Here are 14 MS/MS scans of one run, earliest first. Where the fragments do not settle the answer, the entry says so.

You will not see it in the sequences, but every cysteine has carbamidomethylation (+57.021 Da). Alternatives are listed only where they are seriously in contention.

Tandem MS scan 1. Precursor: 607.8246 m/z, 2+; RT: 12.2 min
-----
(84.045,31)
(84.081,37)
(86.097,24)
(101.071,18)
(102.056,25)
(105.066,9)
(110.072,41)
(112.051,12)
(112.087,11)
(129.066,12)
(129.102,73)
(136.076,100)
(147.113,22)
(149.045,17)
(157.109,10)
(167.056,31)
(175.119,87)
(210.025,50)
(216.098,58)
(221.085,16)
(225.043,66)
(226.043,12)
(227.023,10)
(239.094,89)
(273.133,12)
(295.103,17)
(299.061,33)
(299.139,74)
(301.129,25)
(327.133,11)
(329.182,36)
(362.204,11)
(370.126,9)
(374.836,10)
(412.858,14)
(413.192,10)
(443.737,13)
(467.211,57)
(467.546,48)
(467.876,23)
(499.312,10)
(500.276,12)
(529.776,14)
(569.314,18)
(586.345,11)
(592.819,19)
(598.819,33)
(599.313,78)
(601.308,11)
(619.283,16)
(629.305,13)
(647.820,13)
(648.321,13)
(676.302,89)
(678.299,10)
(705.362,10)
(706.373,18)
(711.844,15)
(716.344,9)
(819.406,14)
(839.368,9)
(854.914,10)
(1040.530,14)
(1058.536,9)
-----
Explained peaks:
84.045	imm Q-NH3
86.097	imm L/I
101.071	imm Q
110.072	imm H
112.087	imm R-NH3
136.076	imm Y
157.109	y1-H2O
175.119	y1
216.098	b2
329.182	b3
362.204	y6++
443.737	y7++
499.312	y4
500.276	y8++
569.314	y5-NH3
586.345	y5
598.819	prec-H2O++
599.313	prec-NH3++
601.308	a5
629.305	b5
706.373	y6-NH3
716.344	b6
1040.530	b9
Peptide call: SQLYHSPARR (very strong, 99%)
Backbone bonds with an ion: 6 of 9; Peptide ends: one end was not made by the enzyme

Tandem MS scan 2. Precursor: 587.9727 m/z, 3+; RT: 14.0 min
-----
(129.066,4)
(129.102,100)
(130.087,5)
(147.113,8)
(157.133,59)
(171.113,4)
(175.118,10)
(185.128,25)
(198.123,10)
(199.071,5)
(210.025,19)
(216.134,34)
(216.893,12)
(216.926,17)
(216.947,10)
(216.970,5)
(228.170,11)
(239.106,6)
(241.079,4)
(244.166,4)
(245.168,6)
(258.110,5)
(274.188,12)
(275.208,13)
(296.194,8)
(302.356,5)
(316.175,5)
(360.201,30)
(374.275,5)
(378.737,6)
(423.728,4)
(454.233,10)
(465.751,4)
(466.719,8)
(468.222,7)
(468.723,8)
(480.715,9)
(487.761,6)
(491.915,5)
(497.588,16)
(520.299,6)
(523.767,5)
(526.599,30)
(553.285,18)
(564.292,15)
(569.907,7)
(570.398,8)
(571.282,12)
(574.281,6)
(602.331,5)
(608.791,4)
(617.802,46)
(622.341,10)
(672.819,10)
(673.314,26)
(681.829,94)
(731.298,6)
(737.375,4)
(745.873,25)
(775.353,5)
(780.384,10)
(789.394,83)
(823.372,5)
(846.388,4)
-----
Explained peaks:
129.066	int. AG
157.133	a2
175.118	y1
185.128	b2
198.123	int. SK-H2O
216.134	int. SK
244.166	a3
258.110	int. QE
423.728	y8++
487.761	y9++
497.588	y13+++
526.599	y14+++
553.285	y10++
564.292	y15+++
608.791	y11-H2O++
617.802	y11++
672.819	y12-H2O++
673.314	y12-NH3++
681.829	y12++
737.375	y13-NH3++
745.873	y13++
780.384	y14-H2O++
789.394	y14++
Peptide call: ALSKQEMQSAGSQR(+28.03)GR (moderate, 80%)

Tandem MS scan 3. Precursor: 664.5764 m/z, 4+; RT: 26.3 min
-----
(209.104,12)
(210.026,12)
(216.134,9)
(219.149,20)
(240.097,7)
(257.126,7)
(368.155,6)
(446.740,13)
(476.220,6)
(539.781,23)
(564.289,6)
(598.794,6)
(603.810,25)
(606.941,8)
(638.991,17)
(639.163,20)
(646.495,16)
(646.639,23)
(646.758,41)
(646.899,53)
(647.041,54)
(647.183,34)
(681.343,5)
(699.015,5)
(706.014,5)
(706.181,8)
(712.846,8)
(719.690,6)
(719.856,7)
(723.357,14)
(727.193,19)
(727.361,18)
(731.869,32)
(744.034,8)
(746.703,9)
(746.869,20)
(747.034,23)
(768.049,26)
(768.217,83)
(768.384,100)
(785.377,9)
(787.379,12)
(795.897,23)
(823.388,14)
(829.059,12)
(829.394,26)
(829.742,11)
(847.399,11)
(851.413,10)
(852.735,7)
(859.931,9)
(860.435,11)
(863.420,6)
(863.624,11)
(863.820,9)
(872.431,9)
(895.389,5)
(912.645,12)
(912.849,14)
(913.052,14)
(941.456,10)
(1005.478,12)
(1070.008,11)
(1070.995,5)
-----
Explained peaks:
446.740	y9++
476.220	int. MSKE
539.781	y10++
564.289	y6
603.810	y11++
723.357	y13-NH3++
731.869	y13++
785.377	y20+++
787.379	y14-NH3++
795.897	y14++
829.059	y21+++
829.394	y21+++ isotope
851.413	y15-NH3++
852.735	y22+++
859.931	y15++
860.435	y15++ isotope
941.456	y16++
1005.478	y17++
1070.008	y18++
Peptide call: VAMSKEQYQQQQQWGSR(+28.03)GGFAGR (strong, 85%)
Backbone bonds with an ion: 13 of 22

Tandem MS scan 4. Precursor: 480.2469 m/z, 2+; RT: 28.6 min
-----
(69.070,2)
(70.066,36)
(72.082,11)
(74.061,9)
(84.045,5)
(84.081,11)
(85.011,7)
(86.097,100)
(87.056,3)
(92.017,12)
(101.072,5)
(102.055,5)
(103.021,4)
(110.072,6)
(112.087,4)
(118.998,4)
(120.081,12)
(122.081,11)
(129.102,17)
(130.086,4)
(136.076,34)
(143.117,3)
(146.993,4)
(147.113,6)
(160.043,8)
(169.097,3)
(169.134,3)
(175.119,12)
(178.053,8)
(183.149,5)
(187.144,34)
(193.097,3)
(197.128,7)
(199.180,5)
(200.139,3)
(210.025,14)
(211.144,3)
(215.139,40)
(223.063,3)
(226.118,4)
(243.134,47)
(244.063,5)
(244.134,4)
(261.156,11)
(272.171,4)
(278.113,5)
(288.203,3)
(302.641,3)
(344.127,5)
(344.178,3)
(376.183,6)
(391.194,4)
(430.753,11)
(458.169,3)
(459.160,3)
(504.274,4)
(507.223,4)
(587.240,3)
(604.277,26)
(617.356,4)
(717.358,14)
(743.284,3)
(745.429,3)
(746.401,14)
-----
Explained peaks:
70.066	imm P
84.045	imm E-H2O
84.081	imm K-NH3
86.097	imm L/I
87.056	imm N
102.055	imm E
129.102	y1-H2O
130.086	y1-NH3
147.113	y1
183.149	int. LP-CO
211.144	int. LP
215.139	a2
243.134	b2
261.156	y2
302.641	y5++
344.127	int. PMD
376.183	y3
458.169	int. PMDN
507.223	y4
604.277	y5
717.358	y6
Peptide call: IELPMDNK (very strong, 99%)
Backbone bonds with an ion: 6 of 7; Peptide ends: one end was not made by the enzyme

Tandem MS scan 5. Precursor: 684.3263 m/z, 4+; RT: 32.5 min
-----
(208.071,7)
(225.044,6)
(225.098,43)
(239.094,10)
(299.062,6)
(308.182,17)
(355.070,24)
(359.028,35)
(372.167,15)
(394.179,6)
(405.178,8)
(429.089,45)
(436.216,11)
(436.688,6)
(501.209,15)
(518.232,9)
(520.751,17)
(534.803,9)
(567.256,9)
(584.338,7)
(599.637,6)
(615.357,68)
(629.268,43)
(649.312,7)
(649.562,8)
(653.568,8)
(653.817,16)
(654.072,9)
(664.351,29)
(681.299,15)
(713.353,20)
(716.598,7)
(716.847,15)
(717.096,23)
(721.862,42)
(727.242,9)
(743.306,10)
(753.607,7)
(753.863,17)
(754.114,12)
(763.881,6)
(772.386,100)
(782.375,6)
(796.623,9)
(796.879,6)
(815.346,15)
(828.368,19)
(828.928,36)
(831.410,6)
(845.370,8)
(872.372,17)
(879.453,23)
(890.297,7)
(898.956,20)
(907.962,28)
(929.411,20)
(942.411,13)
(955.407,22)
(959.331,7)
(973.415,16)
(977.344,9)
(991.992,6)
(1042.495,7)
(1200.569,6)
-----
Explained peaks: nothing assigned
Peptide call: unidentified

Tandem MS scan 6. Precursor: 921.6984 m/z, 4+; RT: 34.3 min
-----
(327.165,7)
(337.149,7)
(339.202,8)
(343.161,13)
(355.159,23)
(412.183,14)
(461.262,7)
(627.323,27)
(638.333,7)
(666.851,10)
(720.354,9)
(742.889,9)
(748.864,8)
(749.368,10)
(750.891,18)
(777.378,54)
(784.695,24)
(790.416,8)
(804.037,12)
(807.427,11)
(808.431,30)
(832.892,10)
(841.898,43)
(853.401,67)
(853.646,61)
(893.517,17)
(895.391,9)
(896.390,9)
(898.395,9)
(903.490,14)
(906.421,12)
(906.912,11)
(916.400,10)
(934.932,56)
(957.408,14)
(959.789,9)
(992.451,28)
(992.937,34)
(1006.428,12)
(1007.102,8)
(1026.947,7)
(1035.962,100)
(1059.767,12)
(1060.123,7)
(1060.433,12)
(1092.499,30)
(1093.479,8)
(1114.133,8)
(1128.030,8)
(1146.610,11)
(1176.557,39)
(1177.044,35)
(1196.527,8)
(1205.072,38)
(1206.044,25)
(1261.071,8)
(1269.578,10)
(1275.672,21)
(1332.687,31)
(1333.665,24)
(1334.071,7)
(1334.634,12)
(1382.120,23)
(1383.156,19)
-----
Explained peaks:
339.202	int. PLQ
355.159	int. PGAE
412.183	int. PGAEG
461.262	b8++
627.323	y16++
638.333	b12++
666.851	b13++
720.354	y18++
748.864	y19++
749.368	y19++ isotope
750.891	b15++
777.378	y20++
784.695	y28+++
790.416	b7-H2O
807.427	b16++
808.431	b7
832.892	y21-H2O++
841.898	y21++
903.490	b8-H2O
906.421	y22++
934.932	y23++
992.451	y24++
1026.947	y25-H2O++
1035.962	y25++
1092.499	y26++
1128.030	y27++
1146.610	b11
1176.557	y28++
1196.527	y29-NH3++
1205.072	y29++
1261.071	y30-NH3++
1269.578	y30++
1275.672	b12
1332.687	b13
1382.120	y33++
Peptide call: ESPRPLQLPGAEGPAISDGEEGGGEPGAGGGAAGAAGAGRR (strong, 90%)
Backbone bonds with an ion: 16 of 40

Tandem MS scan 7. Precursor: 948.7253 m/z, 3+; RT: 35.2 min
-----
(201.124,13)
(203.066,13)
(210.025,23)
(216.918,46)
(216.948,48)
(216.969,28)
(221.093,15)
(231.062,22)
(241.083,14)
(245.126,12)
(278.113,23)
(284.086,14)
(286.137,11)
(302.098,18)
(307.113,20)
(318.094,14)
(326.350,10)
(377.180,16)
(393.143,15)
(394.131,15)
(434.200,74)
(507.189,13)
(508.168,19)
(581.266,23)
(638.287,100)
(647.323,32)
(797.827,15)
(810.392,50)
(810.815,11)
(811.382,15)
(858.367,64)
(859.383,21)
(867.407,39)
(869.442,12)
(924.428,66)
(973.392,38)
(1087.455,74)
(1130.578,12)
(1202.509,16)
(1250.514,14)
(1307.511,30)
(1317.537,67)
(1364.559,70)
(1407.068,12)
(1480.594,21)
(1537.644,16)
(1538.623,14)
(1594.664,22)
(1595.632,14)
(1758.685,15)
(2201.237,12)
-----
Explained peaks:
203.066	int. SD
221.093	int. YG
231.062	int. DD
278.113	int. YN
377.180	y3
434.200	y4
581.266	y5
638.287	y6
647.323	b7
797.827	b16++
810.392	b8
858.367	y8
867.407	b9
924.428	b10
973.392	y9
1087.455	y10
1202.509	b12
1250.514	y11
1307.511	y12
1317.537	b13
1364.559	y13
1480.594	b14
1537.644	b15
1594.664	b16
Peptide call: R(+28.03)GAYGGGYGGYDDYGGYNDGYGFGSDR (moderate, 80%)

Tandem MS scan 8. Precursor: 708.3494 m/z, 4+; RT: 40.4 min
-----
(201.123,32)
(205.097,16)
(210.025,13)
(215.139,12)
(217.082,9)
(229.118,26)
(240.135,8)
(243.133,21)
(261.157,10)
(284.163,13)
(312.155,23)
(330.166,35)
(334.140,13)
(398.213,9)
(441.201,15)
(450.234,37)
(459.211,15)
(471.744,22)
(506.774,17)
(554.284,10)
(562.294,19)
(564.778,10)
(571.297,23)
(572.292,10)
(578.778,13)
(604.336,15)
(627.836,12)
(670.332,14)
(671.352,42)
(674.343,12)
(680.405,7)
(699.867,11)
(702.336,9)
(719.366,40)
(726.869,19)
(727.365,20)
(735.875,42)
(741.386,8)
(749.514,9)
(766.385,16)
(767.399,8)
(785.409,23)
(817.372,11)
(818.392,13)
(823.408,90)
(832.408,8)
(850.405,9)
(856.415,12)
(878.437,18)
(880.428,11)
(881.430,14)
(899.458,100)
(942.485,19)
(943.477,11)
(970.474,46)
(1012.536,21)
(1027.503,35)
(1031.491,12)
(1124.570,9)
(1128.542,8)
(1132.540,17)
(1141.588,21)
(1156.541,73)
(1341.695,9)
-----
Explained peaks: nothing assigned
Peptide call: not identified

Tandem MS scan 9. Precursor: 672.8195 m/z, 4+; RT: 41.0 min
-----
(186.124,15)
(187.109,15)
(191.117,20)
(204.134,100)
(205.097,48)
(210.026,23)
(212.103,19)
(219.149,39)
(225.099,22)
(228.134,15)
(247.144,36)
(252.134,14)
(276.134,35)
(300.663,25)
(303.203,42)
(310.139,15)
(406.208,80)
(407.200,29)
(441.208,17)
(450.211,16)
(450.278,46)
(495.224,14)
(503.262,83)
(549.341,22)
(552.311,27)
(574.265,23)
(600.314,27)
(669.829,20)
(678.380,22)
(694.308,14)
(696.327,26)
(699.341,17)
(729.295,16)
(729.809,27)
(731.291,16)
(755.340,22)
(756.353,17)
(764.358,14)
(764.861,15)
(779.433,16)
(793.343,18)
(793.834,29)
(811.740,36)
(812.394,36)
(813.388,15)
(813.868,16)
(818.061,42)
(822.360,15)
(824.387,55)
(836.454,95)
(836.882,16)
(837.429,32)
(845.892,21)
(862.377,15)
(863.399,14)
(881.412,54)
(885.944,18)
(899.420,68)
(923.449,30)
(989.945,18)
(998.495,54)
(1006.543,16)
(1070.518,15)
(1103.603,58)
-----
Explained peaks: nothing assigned
Peptide call: no confident match

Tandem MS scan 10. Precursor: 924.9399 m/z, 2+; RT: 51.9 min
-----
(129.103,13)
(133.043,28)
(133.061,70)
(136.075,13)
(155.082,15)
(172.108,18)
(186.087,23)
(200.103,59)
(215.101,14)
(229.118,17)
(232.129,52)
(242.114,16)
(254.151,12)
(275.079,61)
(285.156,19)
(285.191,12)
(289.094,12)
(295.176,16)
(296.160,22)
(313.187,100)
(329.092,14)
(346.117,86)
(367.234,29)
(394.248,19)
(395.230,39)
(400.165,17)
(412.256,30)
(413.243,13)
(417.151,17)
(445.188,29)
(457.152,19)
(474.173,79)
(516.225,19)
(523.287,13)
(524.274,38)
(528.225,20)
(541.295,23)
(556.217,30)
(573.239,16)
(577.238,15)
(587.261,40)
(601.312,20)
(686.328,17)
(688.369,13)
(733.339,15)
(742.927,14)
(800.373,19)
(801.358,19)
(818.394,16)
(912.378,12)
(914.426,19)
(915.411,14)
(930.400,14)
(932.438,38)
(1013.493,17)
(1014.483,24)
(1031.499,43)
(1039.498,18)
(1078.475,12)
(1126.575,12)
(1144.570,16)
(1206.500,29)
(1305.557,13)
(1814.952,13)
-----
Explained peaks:
133.043	imm C(cam)
133.061	y1
172.108	a2
186.087	int. NA
200.103	b2
215.101	y2-NH3
229.118	int. VE
232.129	y2
275.079	int. CN
285.156	y3-H2O
285.191	a3
289.094	int. GAC
295.176	b3-H2O
296.160	b3-NH3
313.187	b3
346.117	int. ACN
394.248	b4-H2O
395.230	b4-NH3
412.256	b4
445.188	int. CNAV
523.287	b5-H2O
524.274	b5-NH3
541.295	b5
577.238	y5
688.369	b6
800.373	b7-NH3
801.358	y8-NH3
818.394	y8
914.426	b8-H2O
915.411	b8-NH3
932.438	b8
1013.493	b9-H2O
1014.483	b9-NH3
1031.499	b9
1126.575	b10-H2O
1144.570	b10
Peptide call: QALVEFEDVLGACNAVN (very strong, 99%)
Backbone bonds with an ion: 11 of 16; Peptide ends: one end was not made by the enzyme

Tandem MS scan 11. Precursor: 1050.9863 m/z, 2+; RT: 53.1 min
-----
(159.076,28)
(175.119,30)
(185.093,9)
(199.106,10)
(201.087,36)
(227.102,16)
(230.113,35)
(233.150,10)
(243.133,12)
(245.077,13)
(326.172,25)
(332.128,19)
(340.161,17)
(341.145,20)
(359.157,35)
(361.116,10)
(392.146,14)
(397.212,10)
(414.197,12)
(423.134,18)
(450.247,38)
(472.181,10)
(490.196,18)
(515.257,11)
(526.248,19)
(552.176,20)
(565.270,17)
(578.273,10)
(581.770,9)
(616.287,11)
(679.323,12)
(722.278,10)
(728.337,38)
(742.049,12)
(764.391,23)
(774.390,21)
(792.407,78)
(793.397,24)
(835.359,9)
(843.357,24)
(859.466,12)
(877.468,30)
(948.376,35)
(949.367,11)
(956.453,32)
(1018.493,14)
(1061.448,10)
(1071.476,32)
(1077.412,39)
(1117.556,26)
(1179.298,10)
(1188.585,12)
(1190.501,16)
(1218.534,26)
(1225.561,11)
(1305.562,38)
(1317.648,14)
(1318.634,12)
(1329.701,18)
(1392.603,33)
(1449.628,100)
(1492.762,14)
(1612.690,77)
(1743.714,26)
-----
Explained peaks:
233.150	y2
578.273	b5
679.323	b6
774.390	b7-H2O
792.407	b7
1018.493	b9
1117.556	b10
1188.585	b11
1317.648	b12
Peptide call: MKGNFTLPEVAECFDEIT (strong, 90%)
Backbone bonds with an ion: 8 of 17; Peptide ends: one end was not made by the enzyme

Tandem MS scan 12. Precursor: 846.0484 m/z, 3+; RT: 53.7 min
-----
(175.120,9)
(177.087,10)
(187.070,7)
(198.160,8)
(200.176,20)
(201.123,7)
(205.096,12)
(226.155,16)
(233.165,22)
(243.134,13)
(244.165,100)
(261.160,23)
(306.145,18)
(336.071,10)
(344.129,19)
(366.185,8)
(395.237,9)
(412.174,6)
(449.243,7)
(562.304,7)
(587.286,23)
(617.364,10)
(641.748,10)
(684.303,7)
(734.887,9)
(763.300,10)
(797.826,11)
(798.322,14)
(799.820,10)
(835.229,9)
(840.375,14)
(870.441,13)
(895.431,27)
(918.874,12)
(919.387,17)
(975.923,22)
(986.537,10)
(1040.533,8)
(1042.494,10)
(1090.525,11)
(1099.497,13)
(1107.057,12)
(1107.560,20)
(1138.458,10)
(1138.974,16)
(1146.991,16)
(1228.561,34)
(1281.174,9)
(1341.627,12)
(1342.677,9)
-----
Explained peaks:
226.155	y2-H2O
244.165	y2
344.129	int. PMD
562.304	b4
587.286	y5
797.826	b13++
798.322	b13++ isotope
840.375	prec-NH3+++
895.431	b7
918.874	b15++
1042.494	b8
1138.458	b19-NH3++
1146.991	b19++
1228.561	b10
1341.627	b11
Peptide call: IREYFGEFGEIEAIELPMDPK plus an iron(III) ion in place of three protons (+52.911 Da), site not determined (weak, 40%)

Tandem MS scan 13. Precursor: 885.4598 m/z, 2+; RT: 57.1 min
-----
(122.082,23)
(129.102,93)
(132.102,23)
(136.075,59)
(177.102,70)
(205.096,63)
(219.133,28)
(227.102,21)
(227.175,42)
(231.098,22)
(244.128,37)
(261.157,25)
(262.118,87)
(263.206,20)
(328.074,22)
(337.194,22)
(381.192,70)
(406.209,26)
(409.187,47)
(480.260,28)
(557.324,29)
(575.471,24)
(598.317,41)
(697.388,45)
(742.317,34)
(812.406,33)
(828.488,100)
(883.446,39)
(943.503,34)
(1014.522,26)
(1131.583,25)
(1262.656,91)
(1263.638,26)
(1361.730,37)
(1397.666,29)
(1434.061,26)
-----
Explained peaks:
132.102	y1
177.102	a2
205.096	b2
262.118	b3
381.192	a4
409.187	b4
598.317	int. PASVDK
828.488	y8
943.503	y9
1262.656	y12
1361.730	y13
Peptide call: GFGFVTFADPASVDKVL (strong, 90%)
Backbone bonds with an ion: 7 of 16; Peptide ends: one end was not made by the enzyme

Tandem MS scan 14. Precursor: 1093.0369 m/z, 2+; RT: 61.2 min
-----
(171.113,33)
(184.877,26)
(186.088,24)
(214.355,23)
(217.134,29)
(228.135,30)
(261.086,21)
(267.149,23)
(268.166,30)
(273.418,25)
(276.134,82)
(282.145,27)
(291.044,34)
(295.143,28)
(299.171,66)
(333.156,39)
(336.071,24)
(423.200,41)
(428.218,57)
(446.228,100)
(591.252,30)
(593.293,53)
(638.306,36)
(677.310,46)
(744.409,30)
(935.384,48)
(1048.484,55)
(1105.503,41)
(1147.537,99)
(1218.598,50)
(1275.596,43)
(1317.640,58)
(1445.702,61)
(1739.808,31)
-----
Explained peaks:
171.113	b2
268.166	b3
299.171	int. QGL
333.156	int. FQG
423.200	int. QFF
428.218	y4-H2O
446.228	y4
593.293	y5
677.310	int. PFGCSK
1105.503	b10
1218.598	b11
1317.640	b12
1445.702	b13
Peptide call: GLPFGCSKEEIVQFFQGLE (strong, 90%)
Backbone bonds with an ion: 8 of 18; Peptide ends: one end was not made by the enzyme

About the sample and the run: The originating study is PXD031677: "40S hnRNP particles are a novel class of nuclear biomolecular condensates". The sample originates from Homo sapiens. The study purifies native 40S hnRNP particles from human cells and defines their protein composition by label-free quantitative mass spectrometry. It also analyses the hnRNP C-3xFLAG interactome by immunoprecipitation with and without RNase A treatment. Protease for the digest: trypsin.